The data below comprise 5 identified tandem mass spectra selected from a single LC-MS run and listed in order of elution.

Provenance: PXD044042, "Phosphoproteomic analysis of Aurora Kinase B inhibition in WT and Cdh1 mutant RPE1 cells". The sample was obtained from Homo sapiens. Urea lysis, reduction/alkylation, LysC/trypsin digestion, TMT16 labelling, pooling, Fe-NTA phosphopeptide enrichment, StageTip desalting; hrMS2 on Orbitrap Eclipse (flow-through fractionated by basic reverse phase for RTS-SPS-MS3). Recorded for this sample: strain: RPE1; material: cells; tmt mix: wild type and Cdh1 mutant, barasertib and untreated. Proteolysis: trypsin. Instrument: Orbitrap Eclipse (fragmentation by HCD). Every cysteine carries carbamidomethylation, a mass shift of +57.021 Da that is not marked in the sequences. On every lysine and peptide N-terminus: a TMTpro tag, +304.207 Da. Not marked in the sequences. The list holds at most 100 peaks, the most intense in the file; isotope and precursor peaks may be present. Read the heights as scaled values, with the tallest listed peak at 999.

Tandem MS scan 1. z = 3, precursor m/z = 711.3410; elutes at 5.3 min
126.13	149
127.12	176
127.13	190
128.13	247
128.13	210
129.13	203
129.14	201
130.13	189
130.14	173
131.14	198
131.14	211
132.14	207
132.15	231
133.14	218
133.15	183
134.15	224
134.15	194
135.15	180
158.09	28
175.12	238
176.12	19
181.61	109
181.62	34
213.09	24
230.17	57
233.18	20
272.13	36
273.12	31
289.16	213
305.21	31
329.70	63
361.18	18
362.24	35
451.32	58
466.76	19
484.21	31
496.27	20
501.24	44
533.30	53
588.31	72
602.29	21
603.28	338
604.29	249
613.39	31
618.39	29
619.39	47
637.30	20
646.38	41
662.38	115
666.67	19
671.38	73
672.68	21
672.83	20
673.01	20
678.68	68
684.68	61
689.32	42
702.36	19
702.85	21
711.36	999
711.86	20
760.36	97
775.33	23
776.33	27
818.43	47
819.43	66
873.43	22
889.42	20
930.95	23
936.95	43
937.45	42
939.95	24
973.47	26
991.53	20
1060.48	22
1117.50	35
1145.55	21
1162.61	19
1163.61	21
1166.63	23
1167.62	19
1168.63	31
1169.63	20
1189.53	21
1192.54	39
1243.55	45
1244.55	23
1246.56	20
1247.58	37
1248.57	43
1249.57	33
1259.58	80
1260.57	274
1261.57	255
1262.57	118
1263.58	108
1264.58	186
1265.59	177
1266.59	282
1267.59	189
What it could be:
- RQS(+79.97)SGSATNVASTPDNR | 0.95
Explained peaks: 126.13 (tag reporter); 127.12 (tag reporter); 127.13 (tag reporter); 128.13 (tag reporter); 128.13 (tag reporter); 129.13 (tag reporter); 129.14 (tag reporter); 130.13 (tag reporter); 130.14 (tag reporter); 131.14 (tag reporter); 131.14 (tag reporter); 132.14 (tag reporter); 132.15 (tag reporter); 133.14 (tag reporter); 133.15 (tag reporter); 134.15 (tag reporter); 134.15 (tag reporter); 135.15 (tag reporter); 158.09 (y1-NH3); 175.12 (y1); 176.12 (y1 13C); 272.13 (y2-NH3); 289.16 (y2); 305.21 (intact tag); 329.70 (b3-H3PO4++); 484.21 (y4-NH3); 501.24 (y4); 588.31 (b9-H3PO4++); 602.29 (y5); 637.30 (b9++); 678.68 (precursor-H3PO4+++); 689.32 (y6); 760.36 (y7); 873.43 (b15-H3PO4++); 973.47 (y9); 1145.55 (y11)

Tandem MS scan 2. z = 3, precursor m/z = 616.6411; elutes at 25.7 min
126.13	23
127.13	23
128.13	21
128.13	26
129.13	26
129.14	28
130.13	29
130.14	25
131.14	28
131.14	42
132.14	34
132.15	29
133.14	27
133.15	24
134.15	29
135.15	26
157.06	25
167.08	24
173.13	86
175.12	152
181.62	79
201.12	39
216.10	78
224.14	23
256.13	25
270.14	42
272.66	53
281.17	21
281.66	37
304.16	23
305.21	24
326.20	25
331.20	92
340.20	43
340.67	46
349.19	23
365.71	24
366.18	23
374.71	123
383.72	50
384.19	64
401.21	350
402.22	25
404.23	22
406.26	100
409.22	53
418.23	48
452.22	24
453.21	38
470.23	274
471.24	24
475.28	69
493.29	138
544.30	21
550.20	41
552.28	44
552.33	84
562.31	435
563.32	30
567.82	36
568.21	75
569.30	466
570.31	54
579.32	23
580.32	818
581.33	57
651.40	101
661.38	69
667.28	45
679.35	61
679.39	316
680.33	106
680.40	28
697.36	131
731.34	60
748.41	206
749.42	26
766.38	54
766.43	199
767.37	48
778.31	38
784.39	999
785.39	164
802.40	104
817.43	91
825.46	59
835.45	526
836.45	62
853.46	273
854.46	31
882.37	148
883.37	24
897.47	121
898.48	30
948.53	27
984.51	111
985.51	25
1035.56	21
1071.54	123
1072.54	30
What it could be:
- TSSVSSISQVS(+79.97)PER | 0.99
Explained peaks: 126.13 (tag reporter); 127.13 (tag reporter); 128.13 (tag reporter); 128.13 (tag reporter); 129.13 (tag reporter); 129.14 (tag reporter); 130.13 (tag reporter); 130.14 (tag reporter); 131.14 (tag reporter); 131.14 (tag reporter); 132.14 (tag reporter); 132.15 (tag reporter); 133.14 (tag reporter); 133.15 (tag reporter); 134.15 (tag reporter); 135.15 (tag reporter); 173.13 (int(SI-CO)); 175.12 (y1); 201.12 (int(SI)); 216.10 (int(SQ)); 304.16 (y2); 305.21 (intact tag); 349.19 (y6-H3PO4++); 384.19 (y3-NH3); 401.21 (y3); 402.22 (y3 13C); 406.26 (b1); 470.23 (y4-H3PO4); 471.24 (y4-H3PO4 13C); 475.28 (b2-H2O); 493.29 (b2); 550.20 (y4-H2O); 552.33 (a3); 562.31 (b3-H2O); 563.32 (b3-H2O 13C); 568.21 (y4); 569.30 (y5-H3PO4); 570.31 (y5-H3PO4 13C); 580.32 (b3); 581.33 (b3 13C); 651.40 (a4); 661.38 (b4-H2O); 667.28 (y5); 679.39 (b4); 680.40 (b4 13C); 697.36 (y6-H3PO4); 748.41 (b5-H2O); 749.42 (b5-H2O 13C); 766.43 (b5); 778.31 (y6-NH3); 784.39 (y7-H3PO4); 785.39 (y7-H3PO4 13C); 825.46 (a6); 835.45 (b6-H2O); 836.45 (b6-H2O 13C); 853.46 (b6); 854.46 (b6 13C); 882.37 (y7); 883.37 (y7 13C); 897.47 (y8-H3PO4); 898.48 (y8-H3PO4 13C); 948.53 (b7-H2O); 984.51 (y9-H3PO4); 985.51 (y9-H3PO4 13C); 1035.56 (b8-H2O); 1071.54 (y10-H3PO4); 1072.54 (y10-H3PO4 13C)

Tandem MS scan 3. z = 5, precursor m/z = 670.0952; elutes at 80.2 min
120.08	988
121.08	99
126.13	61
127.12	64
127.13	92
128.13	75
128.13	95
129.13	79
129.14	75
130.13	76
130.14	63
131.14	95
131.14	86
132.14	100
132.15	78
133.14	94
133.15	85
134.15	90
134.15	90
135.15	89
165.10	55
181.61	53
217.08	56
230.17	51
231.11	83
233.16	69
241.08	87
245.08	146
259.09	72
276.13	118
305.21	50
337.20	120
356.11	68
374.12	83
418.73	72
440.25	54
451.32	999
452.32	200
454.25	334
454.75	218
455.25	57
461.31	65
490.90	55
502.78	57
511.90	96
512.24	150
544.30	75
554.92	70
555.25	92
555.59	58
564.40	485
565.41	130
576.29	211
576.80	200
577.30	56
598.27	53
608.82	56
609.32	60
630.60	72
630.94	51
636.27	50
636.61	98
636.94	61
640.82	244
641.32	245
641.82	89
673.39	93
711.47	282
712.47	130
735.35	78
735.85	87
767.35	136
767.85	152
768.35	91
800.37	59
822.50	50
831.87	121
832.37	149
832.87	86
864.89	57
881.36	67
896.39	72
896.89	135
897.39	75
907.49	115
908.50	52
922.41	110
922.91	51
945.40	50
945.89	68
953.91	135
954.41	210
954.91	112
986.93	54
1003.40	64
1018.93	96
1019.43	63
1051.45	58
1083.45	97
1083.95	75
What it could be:
- RPDYAPM(+15.99)ES(+79.97)S(+79.97)DEEDEEFQFIK | 0.99
Explained peaks: 120.08 (F immonium); 121.08 (F immonium 13C); 126.13 (tag reporter); 127.12 (tag reporter); 127.13 (tag reporter); 128.13 (tag reporter); 128.13 (tag reporter); 129.13 (tag reporter); 129.14 (tag reporter); 130.13 (tag reporter); 130.14 (tag reporter); 131.14 (tag reporter); 131.14 (tag reporter); 132.14 (tag reporter); 132.15 (tag reporter); 133.14 (tag reporter); 133.15 (tag reporter); 134.15 (tag reporter); 134.15 (tag reporter); 135.15 (tag reporter); 217.08 (int(DE-CO)); 241.08 (int(EE-H2O)); 245.08 (int(DE)); 259.09 (int(EE)); 276.13 (int(FQ)); 305.21 (intact tag); 337.20 (b3++); 356.11 (int(DEE-H2O)); 374.12 (int(DEE)); 418.73 (b4++); 451.32 (y1); 452.32 (y1 13C); 454.25 (b5++); 454.75 (b5++ 13C); 455.25 (b5++ 13C2); 461.31 (b1); 502.78 (b6++); 564.40 (y2); 565.41 (y2 13C); 576.29 (b7++); 576.80 (b7++ 13C); 577.30 (b7++ 13C2); 640.82 (b8++); 641.32 (b8++ 13C); 641.82 (b8++ 13C2); 673.39 (b3); 711.47 (y3); 712.47 (y3 13C); 822.50 (y4-NH3); 907.49 (b5); 908.50 (b5 13C)

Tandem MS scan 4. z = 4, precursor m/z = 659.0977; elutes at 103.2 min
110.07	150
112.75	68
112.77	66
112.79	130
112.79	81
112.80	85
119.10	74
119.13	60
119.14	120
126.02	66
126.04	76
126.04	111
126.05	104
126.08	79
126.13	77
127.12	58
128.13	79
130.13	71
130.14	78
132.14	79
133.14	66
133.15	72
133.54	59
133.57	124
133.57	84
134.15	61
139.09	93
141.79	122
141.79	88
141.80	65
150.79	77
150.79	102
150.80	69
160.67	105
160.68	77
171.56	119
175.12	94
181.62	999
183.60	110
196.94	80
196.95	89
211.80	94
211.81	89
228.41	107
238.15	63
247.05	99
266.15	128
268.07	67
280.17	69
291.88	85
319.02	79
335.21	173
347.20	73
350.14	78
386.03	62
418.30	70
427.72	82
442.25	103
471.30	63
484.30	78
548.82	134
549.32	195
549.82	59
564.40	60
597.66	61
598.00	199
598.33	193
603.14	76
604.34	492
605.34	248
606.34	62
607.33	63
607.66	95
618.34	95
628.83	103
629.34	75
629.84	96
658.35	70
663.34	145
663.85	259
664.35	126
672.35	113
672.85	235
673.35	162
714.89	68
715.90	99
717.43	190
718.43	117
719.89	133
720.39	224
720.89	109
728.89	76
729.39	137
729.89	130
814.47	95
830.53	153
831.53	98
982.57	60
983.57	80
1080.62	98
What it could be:
- LELGLHECSLPVS(+79.97)PLGSIATR | 0.85
- LELGLHECS(+79.97)LPVSPLGSIATR | 0.15
Explained peaks, assuming the first: 110.07 (H immonium); 126.13 (tag reporter); 127.12 (tag reporter); 128.13 (tag reporter); 130.13 (tag reporter); 130.14 (tag reporter); 132.14 (tag reporter); 133.14 (tag reporter); 133.15 (tag reporter); 134.15 (tag reporter); 175.12 (y1); 347.20 (y3); 418.30 (b1); 442.25 (y9-H3PO4++); 484.30 (b6++); 548.82 (b7++); 604.34 (y6); 605.34 (y6 13C); 628.83 (b8++); 629.34 (b8++ 13C); 629.84 (b8++ 13C2); 663.34 (b9-H2O++); 672.35 (b9++); 717.43 (y7); 718.43 (y7 13C); 719.89 (b10-H2O++); 720.39 (y14-H3PO4++); 720.89 (y14-H3PO4++ 13C); 728.89 (b10++); 814.47 (y8); 830.53 (b5); 831.53 (b5 13C); 982.57 (y10-H3PO4)

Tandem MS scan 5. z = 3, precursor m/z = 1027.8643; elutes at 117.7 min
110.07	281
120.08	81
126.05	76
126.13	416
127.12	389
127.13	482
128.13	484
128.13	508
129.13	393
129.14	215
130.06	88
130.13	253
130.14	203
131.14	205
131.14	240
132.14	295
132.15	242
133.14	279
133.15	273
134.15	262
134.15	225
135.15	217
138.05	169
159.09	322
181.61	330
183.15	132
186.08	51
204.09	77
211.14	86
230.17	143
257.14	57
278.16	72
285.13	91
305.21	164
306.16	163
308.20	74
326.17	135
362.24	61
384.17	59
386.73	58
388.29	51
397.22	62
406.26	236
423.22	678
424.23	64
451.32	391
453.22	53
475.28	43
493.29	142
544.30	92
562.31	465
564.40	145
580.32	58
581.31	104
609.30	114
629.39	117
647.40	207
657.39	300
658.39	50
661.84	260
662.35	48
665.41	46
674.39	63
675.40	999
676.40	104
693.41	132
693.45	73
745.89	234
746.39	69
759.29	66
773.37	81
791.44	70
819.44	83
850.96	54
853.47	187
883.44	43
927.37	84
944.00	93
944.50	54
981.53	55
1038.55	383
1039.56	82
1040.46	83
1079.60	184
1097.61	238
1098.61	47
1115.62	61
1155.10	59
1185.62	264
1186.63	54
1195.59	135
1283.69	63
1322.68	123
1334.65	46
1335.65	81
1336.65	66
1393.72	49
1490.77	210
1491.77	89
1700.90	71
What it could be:
- TSS(+79.97)LPPLDWPLPAHFGQCELK | 0.95
Explained peaks: 110.07 (H immonium); 120.08 (F immonium); 126.13 (tag reporter); 127.12 (tag reporter); 127.13 (tag reporter); 128.13 (tag reporter); 128.13 (tag reporter); 129.13 (tag reporter); 129.14 (tag reporter); 130.13 (tag reporter); 130.14 (tag reporter); 131.14 (tag reporter); 131.14 (tag reporter); 132.14 (tag reporter); 132.15 (tag reporter); 133.14 (tag reporter); 133.15 (tag reporter); 134.15 (tag reporter); 134.15 (tag reporter); 135.15 (tag reporter); 159.09 (W immonium); 183.15 (int(LP-CO)); 211.14 (int(LP)); 257.14 (int(HF-CO)); 285.13 (int(HF)); 305.21 (intact tag); 306.16 (int(PAH)); 308.20 (int(LPP)); 326.17 (int(PLD)); 397.22 (int(WPL)); 406.26 (b1); 423.22 (int(PPLD)); 424.23 (int(PPLD) 13C); 451.32 (y1); 453.22 (int(PAHF)); 475.28 (b2-H2O); 493.29 (b2); 562.31 (b3-H3PO4); 564.40 (y2); 609.30 (int(PPLDW)); 661.84 (y8++); 662.35 (y8++ 13C); 675.40 (b4-H3PO4); 676.40 (b4-H3PO4 13C); 693.45 (y3); 745.89 (y10++); 746.39 (y10++ 13C); 773.37 (b4); 850.96 (y12++); 853.47 (y4); 944.00 (y13++); 944.50 (y13++ 13C); 981.53 (y5); 1038.55 (y6); 1039.56 (y6 13C); 1097.61 (b8-H3PO4); 1098.61 (b8-H3PO4 13C); 1155.10 (y17++); 1185.62 (y7); 1186.63 (y7 13C); 1195.59 (b8); 1283.69 (b9-H3PO4); 1322.68 (y8); 1393.72 (y9); 1490.77 (y10); 1491.77 (y10 13C); 1700.90 (y12)